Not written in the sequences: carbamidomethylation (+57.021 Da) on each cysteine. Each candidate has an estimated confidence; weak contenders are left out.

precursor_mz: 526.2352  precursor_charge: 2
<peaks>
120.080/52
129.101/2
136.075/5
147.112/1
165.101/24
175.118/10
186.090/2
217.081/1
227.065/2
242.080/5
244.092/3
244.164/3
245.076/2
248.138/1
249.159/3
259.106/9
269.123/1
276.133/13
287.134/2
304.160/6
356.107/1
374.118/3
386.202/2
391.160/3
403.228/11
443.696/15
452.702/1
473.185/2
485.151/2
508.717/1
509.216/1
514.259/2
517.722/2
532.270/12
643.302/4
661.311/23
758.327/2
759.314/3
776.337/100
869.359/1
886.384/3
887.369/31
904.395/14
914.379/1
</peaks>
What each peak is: 175.118 = y1 | 304.160 = y2 | 403.228 = y3 | 532.270 = y4 | 661.311 = y5 | 776.337 = y6 | 904.395 = y7 | 452.702 = y7 2+ | 276.133 = b2 | 391.160 = b3 | 287.134 = y2-NH3 | 386.202 = y3-NH3 | 514.259 = y4-H2O | 643.302 = y5-H2O | 758.327 = y6-H2O | 759.314 = y6-NH3 | 886.384 = y7-H2O | 887.369 = y7-NH3 | 443.696 = y7-H2O 2+ | 259.106 = b2-NH3 | 248.138 = a2 | 517.722 = p-NH3 2+ | 217.081 = internal-DE-CO | 227.065 = internal-DE-H2O | 244.092 = internal-QD | 245.076 = internal-DE | 356.107 = internal-DEE-H2O | 374.118 = internal-DEE | 473.185 = internal-DEEV | 120.080 = immonium F
Top candidate: FQDEEVQ(+0.98)R
Conf.: 99%
Theoretical neutral mass: 1050.4618 Da | Precursor mass error: -5.7 ppm | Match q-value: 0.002

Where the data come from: Digestion was done with trypsin. Instrument used: Orbitrap Fusion Lumos. Fragmentation used: HCD.